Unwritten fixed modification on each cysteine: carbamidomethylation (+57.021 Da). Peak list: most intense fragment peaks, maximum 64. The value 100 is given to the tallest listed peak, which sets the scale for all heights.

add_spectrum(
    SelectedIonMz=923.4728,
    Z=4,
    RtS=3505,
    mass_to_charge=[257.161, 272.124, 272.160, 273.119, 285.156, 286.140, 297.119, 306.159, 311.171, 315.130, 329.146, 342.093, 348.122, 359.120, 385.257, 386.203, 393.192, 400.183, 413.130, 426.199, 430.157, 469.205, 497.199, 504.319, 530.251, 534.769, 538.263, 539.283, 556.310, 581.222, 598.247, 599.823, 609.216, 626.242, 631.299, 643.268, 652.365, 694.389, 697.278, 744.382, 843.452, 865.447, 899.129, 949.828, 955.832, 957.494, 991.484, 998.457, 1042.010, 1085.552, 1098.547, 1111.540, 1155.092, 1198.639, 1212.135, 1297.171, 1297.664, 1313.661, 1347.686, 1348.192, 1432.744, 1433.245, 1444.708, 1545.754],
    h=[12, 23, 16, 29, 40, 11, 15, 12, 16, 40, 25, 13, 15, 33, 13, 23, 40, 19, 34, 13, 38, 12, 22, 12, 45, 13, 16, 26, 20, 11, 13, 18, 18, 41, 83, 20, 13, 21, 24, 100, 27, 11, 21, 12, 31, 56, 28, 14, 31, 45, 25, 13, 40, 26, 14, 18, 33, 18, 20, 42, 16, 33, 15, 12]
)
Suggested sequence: ANVDNEALGLTGNIILTHADLTMDIQNVITHSMR (0.99)
Chemical formula: C156H260N46O53S2
Matched intensity: 75%
Cleavages seen: 21 of 33
Observed mass: 3689.862 Da
Order not fixed by the main ion series: A1-V3, N5-E6, A7-L8, G9-L10, G12-I14, H18-L21, M33-R34
Peaks accounted for: y6 at 744.382; y5 at 631.299; y8 at 957.494; y9 at 1085.552; y4 at 530.251; y24²⁺ iso1 at 1348.192; b6-NH3 at 626.242; y3 at 393.192; NEA internal at 315.130; b3 at 285.156; y20²⁺ at 1155.092; DNEA internal at 430.157; y23²⁺ iso1 at 1297.664; DNE internal at 359.120; y26²⁺ iso1 at 1433.245; y18²⁺ at 1042.010; TGN internal at 273.119; y17²⁺ at 991.484; y7 at 843.452; y10 at 1198.639; b11 at 1098.547; NVD internal at 329.146; b7-NH3 at 697.278; LTGN internal at 386.203; b5-NH3 at 497.199; b6 at 643.268; y24²⁺ at 1347.686; b4 at 400.183; y11 at 1313.661; y23²⁺ at 1297.171; y10²⁺ at 599.823; y26²⁺ at 1432.744; GLT internal at 272.160; NEA-H2O internal at 297.119; y12 at 1444.708; TMD internal at 348.122; y9-NH3²⁺ at 534.769; y13 at 1545.754; a3 at 257.161; y2 at 306.159

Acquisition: Proteolytic enzyme: trypsin. Instrument: Q Exactive (fragmentation by HCD).